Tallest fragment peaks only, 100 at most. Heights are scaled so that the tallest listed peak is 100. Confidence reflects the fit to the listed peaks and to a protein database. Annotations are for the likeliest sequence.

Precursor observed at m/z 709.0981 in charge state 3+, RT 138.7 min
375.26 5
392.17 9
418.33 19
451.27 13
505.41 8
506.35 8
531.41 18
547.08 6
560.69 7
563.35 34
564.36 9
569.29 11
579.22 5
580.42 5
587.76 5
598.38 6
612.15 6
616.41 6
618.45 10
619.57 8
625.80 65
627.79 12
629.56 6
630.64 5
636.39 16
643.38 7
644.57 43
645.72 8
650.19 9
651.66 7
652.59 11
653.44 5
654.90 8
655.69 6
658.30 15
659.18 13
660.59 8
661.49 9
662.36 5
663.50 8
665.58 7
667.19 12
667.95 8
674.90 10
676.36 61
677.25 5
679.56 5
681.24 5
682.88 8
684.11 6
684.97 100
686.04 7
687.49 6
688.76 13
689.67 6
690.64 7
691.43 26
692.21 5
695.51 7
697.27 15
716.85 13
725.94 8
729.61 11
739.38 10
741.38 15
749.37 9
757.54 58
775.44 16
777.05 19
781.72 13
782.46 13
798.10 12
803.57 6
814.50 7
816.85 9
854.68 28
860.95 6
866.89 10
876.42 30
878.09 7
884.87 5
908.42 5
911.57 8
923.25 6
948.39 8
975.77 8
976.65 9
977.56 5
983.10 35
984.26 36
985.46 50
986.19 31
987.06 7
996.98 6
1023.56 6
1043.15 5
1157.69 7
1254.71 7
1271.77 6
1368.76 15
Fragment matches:
ion	m/z
y11^2+	587.76
y12	1271.77
y12^2+	636.39
y13	1368.76
y13^2+	684.97
y14^2+	741.38
y15^2+	798.10
b1	418.33
b2	531.41
b3	644.57
b4	757.54
b14^2+	878.09
y7-H2O	814.50
y12-NH3	1254.71
a3	616.41
a4	729.61
b5 or y16^2+	854.68
b3 isotope	645.72
Suggested sequence: [+304.2071]-LLLLPPPSASSAFRVPR
ID confidence: firm
PTMs: a TMTpro tag on the N-terminus | Intensity explained: 28% | Bonds covered: 7 of 16 | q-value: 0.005 | Protein match: Isoform 2 of Phosphoribosyl pyrophosphate synthase-associated protein 1 (PRPSAP1, Q14558-2) | Location: 5-21

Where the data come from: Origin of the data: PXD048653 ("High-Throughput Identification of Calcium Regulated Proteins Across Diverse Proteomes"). Sample species: Homo sapiens. Recorded for this sample: strain: HEK293T; material: cell lysate, soluble fraction after heating; treatment: thermal gradient 42-62 °C (PISA); fraction: 2. The proteins underwent trypsin digestion. Setup: Orbitrap Eclipse, CID. Fragments were measured at unit resolution, so match them within 0.5 m/z.